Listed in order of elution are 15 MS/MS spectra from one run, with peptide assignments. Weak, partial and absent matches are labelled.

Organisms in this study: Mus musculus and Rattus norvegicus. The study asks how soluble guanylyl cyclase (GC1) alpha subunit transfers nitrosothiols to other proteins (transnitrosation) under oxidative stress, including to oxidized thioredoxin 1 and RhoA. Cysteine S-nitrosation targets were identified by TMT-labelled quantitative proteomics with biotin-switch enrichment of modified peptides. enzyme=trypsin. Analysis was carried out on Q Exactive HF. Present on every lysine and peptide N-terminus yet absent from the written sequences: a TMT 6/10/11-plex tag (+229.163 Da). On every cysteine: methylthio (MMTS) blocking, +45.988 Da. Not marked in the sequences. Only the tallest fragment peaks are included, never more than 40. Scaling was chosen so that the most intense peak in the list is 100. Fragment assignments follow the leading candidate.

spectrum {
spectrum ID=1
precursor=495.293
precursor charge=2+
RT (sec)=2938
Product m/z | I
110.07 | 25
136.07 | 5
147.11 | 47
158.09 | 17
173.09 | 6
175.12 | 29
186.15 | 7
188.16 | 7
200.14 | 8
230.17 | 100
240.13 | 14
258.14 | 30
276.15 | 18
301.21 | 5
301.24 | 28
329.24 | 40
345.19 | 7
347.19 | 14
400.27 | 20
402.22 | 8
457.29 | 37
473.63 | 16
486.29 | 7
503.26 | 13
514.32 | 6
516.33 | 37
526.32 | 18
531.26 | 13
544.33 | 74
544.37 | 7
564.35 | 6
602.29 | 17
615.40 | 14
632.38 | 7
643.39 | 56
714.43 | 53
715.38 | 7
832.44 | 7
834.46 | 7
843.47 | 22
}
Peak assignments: -
Possible sequences: unidentified
Measured neutral mass: 988.571 Da

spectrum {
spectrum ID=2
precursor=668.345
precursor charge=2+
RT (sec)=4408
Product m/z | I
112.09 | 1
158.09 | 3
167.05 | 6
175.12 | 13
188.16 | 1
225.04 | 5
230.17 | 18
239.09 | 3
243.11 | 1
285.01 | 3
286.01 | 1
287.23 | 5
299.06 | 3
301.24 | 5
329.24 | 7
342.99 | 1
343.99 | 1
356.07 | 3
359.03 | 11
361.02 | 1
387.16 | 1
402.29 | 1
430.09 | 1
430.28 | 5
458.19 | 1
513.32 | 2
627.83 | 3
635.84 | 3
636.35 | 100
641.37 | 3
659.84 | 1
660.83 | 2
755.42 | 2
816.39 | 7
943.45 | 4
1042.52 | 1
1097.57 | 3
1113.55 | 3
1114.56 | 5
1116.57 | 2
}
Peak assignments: -
Possible sequences: no peptide assigned
Measured neutral mass: 1334.675 Da

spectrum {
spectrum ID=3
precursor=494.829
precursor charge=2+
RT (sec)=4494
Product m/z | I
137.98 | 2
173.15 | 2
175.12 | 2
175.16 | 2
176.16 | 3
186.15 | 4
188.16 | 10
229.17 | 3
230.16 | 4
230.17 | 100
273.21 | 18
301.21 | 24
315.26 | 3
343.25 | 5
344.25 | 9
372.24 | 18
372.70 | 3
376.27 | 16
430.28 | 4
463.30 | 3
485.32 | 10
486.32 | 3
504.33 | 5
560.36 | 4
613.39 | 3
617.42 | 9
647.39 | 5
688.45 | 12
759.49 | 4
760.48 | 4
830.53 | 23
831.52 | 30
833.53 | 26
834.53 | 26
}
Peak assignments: -
Possible sequences: not identified
Measured neutral mass: 987.643 Da

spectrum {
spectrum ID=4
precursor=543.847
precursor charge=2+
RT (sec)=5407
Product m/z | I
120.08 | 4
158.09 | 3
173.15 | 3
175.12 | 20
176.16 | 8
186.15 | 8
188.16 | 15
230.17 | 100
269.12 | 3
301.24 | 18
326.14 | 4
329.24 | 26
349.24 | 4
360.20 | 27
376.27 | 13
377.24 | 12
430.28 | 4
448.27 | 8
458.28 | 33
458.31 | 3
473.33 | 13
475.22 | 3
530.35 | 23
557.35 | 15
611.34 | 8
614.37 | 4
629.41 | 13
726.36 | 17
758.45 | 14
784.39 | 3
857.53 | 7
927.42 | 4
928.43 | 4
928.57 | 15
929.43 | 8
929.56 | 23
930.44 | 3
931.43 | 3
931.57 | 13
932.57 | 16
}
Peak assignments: -
Possible sequences: unidentified
Measured neutral mass: 1085.679 Da

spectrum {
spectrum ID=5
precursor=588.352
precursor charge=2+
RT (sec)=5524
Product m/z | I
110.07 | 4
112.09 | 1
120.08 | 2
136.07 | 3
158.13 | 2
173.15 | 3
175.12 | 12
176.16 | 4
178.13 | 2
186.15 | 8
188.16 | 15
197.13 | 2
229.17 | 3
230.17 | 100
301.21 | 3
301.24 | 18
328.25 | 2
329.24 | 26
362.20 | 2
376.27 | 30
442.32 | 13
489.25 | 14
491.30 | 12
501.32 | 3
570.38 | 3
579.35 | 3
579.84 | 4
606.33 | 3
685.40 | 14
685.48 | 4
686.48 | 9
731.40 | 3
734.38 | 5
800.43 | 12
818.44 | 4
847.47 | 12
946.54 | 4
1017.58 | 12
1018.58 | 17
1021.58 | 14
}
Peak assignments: -
Possible sequences: no peptide assigned
Measured neutral mass: 1174.689 Da

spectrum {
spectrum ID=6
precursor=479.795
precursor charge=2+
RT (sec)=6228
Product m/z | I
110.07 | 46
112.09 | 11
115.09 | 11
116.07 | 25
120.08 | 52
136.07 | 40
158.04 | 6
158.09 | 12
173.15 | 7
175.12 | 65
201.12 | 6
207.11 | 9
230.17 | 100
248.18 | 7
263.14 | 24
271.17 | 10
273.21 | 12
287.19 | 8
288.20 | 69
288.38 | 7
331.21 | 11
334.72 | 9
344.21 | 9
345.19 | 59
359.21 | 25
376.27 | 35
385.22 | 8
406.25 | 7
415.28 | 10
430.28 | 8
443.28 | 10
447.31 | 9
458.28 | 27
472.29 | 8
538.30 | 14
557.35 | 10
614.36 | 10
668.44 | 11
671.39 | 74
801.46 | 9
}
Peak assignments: -
Possible sequences: no reliable match
Measured neutral mass: 957.575 Da

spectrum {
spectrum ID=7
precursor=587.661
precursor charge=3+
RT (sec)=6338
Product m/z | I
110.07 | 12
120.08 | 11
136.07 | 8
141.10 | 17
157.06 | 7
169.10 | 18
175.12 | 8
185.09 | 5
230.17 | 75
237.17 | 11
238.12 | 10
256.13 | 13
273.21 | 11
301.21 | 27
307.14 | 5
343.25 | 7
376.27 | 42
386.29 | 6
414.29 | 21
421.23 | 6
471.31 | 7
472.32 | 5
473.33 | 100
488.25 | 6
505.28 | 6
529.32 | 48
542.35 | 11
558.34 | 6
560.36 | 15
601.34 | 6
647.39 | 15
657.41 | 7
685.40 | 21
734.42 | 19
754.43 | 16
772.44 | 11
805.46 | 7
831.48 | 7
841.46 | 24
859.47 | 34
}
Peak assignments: -
Possible sequences: no confident match
Measured neutral mass: 1759.961 Da

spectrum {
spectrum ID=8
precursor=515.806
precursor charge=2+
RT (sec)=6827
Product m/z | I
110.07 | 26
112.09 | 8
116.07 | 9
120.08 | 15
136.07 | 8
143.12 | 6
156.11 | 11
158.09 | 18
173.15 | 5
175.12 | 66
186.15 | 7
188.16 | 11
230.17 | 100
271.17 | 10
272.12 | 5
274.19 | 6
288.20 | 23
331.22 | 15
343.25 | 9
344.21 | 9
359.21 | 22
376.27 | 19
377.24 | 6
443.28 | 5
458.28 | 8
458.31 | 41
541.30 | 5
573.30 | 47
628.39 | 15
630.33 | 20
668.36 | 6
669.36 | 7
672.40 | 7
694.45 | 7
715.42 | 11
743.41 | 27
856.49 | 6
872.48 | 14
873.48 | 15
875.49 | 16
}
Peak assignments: y1 at 175.12, y2 at 288.20, y4 at 458.31, y6 at 672.40, b1 at 359.21, b2 at 458.28, b3 at 573.30, b4 at 630.33, b5 at 743.41, b6 at 856.49, y1-NH3 at 158.09, y2-NH3 at 271.17, a1 at 331.22, a5 at 715.42, internal VDG at 272.12, imm R-NH3 at 112.09, tag ion at 230.17
Possible sequences:
  EVDGLLR (fair, 80%)
Measured neutral mass: 1029.597 Da

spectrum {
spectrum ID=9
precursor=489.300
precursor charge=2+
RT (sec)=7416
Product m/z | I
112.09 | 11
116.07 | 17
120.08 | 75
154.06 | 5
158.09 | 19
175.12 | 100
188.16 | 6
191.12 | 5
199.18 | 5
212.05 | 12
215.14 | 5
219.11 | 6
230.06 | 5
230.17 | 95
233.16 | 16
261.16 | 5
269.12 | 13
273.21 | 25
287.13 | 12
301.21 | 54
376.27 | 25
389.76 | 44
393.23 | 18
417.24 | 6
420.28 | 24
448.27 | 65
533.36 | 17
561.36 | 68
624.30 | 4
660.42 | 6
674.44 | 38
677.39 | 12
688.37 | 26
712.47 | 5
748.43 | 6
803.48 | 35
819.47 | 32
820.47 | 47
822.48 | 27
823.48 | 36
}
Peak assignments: -
Possible sequences: unidentified
Measured neutral mass: 976.585 Da

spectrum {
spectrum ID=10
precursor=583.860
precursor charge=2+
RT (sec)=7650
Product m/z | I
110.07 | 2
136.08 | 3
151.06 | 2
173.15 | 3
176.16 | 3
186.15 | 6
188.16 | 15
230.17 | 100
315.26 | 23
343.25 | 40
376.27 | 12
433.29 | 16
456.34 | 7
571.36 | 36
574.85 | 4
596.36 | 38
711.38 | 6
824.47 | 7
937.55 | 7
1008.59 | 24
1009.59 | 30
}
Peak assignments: -
Possible sequences: no peptide assigned
Measured neutral mass: 1165.705 Da

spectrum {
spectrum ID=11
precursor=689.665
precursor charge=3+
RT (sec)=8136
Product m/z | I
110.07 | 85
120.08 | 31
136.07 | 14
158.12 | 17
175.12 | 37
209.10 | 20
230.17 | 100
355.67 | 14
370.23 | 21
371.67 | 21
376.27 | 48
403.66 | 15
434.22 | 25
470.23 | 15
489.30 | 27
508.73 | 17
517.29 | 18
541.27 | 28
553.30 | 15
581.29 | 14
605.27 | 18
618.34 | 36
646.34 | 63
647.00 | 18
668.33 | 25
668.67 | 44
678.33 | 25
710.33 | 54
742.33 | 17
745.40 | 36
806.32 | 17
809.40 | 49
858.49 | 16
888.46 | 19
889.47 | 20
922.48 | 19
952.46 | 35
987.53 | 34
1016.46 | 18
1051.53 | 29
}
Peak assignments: -
Possible sequences: no peptide assigned
Measured neutral mass: 2065.973 Da

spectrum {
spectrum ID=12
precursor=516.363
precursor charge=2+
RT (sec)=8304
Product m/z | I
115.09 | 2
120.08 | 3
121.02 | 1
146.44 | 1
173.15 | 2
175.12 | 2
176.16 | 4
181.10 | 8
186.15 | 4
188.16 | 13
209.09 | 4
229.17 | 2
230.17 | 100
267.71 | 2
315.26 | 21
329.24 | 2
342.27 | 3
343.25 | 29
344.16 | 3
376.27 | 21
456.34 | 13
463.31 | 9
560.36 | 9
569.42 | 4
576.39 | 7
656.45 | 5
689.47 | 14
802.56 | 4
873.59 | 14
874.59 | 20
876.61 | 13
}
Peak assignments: -
Possible sequences: no peptide assigned
Measured neutral mass: 1030.711 Da

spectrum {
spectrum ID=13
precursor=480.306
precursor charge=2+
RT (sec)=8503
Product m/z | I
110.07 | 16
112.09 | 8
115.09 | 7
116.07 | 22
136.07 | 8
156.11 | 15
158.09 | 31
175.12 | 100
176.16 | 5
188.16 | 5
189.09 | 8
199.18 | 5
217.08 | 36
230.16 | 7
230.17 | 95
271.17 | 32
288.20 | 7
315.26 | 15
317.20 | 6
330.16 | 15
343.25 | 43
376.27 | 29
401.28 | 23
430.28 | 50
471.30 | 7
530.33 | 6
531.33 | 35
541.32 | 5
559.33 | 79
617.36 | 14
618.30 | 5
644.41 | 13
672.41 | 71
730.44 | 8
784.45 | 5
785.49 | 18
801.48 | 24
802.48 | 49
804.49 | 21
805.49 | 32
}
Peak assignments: -
Possible sequences: unassigned
Measured neutral mass: 958.597 Da

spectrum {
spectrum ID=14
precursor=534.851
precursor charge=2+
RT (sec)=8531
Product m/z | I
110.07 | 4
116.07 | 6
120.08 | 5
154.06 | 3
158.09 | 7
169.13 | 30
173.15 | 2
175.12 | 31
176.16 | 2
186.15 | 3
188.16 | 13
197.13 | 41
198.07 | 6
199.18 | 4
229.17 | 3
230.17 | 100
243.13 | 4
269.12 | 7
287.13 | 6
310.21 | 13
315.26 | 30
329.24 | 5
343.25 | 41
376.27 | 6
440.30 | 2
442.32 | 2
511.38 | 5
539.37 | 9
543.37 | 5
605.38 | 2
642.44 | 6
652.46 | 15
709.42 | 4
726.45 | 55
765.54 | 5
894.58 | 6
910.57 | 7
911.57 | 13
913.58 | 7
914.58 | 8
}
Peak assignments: y1 at 175.12, y6 at 726.45, b1 at 343.25, b2 at 440.30, b3 at 539.37, b4 at 652.46, b5 at 765.54, b6 at 894.58, y1-NH3 at 158.09, y2-NH3 at 287.13, y6-NH3 at 709.42, a1 at 315.26, a3 at 511.38, internal PV-CO at 169.13, internal PV at 197.13, internal IE at 243.13, internal PVI at 310.21, tag ion at 230.17
Possible sequences:
  IPVIIER (good, 85%)
Modified residues: only the fixed ones
Elemental formula: C47[13C]4H90N11[15N]O12
Monoisotopic mass: 1067.6906 Da
Measured neutral mass: 1067.687 Da

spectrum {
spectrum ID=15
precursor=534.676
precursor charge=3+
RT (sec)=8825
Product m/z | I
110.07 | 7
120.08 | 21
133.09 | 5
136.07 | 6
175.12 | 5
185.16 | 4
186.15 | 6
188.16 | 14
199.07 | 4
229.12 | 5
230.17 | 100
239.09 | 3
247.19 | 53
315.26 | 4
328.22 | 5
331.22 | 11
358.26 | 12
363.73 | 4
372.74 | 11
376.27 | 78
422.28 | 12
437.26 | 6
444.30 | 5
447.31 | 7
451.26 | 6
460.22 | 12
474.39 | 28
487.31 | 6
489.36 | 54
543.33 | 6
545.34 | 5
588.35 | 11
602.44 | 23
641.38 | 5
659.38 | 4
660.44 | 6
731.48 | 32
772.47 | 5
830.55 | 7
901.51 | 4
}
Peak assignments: -
Possible sequences: not identified
Measured neutral mass: 1601.006 Da